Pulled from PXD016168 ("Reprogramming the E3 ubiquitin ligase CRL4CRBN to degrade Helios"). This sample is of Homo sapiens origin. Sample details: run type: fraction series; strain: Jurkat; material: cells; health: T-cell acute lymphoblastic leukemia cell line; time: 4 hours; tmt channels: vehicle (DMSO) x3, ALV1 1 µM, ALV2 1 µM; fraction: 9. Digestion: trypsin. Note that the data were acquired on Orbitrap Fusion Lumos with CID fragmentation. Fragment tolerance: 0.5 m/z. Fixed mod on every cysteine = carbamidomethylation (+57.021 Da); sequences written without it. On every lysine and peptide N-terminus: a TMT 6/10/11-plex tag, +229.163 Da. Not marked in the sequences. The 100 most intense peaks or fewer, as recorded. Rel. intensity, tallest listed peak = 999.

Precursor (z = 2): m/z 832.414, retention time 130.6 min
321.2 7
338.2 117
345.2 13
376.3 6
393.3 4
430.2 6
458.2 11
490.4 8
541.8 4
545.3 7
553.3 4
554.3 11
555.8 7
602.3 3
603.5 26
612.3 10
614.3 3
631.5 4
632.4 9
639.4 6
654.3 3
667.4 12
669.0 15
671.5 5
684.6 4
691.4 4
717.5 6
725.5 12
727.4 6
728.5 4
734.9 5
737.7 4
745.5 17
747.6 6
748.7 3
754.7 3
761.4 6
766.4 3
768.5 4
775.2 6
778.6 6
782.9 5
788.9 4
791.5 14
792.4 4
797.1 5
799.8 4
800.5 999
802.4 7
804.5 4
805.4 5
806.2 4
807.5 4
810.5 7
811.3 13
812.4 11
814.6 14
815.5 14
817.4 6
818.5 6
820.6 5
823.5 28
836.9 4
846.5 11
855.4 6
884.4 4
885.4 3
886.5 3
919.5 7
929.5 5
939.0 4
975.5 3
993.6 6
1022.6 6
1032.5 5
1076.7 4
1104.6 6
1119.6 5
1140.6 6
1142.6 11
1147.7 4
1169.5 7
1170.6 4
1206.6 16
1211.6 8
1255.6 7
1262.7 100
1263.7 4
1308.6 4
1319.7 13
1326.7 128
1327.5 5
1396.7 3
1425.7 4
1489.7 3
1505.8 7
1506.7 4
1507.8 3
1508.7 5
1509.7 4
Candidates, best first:
#1 DISSITM(ox)FADYR (0.90)
Molecular formula: C70[13C]4H115N16[15N]O24S | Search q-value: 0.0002 | Observed mass: 1662.813 Da
Fragment annotation: 338.2 y2; 1326.7 b10; 823.5 precursor-H2O 2+; 1327.5 b10 iso1